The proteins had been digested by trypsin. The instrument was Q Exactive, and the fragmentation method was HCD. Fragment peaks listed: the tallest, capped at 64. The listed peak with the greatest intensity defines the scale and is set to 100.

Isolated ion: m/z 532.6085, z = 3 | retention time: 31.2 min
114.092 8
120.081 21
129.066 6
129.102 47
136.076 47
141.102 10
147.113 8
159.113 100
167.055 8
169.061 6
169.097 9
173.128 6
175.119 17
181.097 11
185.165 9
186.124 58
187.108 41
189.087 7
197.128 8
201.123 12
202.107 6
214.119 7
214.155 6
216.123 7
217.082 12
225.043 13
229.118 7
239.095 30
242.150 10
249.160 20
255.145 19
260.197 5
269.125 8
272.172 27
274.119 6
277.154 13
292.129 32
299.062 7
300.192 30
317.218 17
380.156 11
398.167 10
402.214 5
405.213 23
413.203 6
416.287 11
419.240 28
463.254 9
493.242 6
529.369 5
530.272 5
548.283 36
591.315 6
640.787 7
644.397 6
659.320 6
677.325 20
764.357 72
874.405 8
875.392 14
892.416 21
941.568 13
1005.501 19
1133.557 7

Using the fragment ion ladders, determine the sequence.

Precursor m/z 532.6085, charge 3+, neutral mass 1594.804 Da.

y ions in order from the C-terminus, measured from water plus a proton (19.018):
y1 175.119: +156.101 = R
y2 272.172: +97.053 = P
y3 419.240: +147.068 = F
y4 548.283: +129.043 = E
y5 677.325: +129.042 = E
y6 764.357: +87.032 = S
y7 892.416: +128.059 = Q
y8 1005.501: +113.085 = L/I
y9 1133.557: +128.056 = Q
What remains between the final y ion and the whole peptide (MH+)? 462.25 = a stretch of undetermined residues

Reading from the N-terminal end, the b series starts at a proton (1.007):
b2 187.108: +186.101 = a gap consistent with S + V
b3 300.192: +113.084 = L/I
b4 463.254: +163.062 = Y
b5 591.315: +128.061 = Q

These singly charged ions give only part of the sequence: [gap 186.101]LYQLQSEEFPR. Leu and Ile weigh the same, so both are written L.

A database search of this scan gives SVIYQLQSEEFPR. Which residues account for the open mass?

Gap 186.101 -> SV (186.100)
Total: 1594.799 Da calculated, 1594.804 Da from the precursor.

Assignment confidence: 99%
Ion assignments:
120.081 → imm. F
136.076 → imm. Y
159.113 → a2+
169.097 → b2-H2O+
175.119 → y1+
187.108 → b2+
189.087 → SE-CO internal
214.155 → QL-CO internal
217.082 → SE internal
242.150 → QL internal
249.160 → IY-CO internal
255.145 → y2-NH3+
272.172 → y2+
277.154 → IY internal
292.129 → YQ internal
300.192 → b3+
402.214 → y3-NH3+
405.213 → IYQ internal
419.240 → y3+
463.254 → b4+
530.272 → y4-H2O+
548.283 → y4+
591.315 → b5+
659.320 → y5-H2O+
677.325 → y5+
764.357 → y6+
874.405 → y7-H2O+
875.392 → y7-NH3+
892.416 → y7+
1005.501 → y8+
1133.557 → y9+